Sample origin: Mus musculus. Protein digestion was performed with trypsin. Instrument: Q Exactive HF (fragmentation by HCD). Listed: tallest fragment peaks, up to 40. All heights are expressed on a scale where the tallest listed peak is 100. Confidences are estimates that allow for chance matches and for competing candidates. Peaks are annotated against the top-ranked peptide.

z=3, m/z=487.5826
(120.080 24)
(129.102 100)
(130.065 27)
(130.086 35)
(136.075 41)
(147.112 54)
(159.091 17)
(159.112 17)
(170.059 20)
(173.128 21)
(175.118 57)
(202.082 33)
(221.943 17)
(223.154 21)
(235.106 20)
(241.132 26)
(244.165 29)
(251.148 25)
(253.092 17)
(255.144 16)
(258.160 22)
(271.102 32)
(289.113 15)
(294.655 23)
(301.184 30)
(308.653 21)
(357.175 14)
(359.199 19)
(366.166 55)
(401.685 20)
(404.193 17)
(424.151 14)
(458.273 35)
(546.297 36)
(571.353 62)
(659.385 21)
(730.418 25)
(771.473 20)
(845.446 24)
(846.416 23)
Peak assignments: 175.118 is y1 +R | 546.297 is y5 | 659.385 is y6 +L | 730.418 is y7 +A | 845.446 is y8 +D | 251.148 is b2 +HL | 308.653 is b5(2+) +MPH | 366.166 is b6(2+) +D | 401.685 is b7(2+) +A | 223.154 is a2
Candidate sequences:
#1 HLMPHDALANSVR (confidence 99%)
PTMs: none
Molecular formula: C62H101N21O18S
Monoisotopic mass: 1459.7354 Da
Precursor mass error: -6.5 ppm
Matched intensity: 27%
Cleavages seen: 6 of 12
Measured neutral mass: 1459.726 Da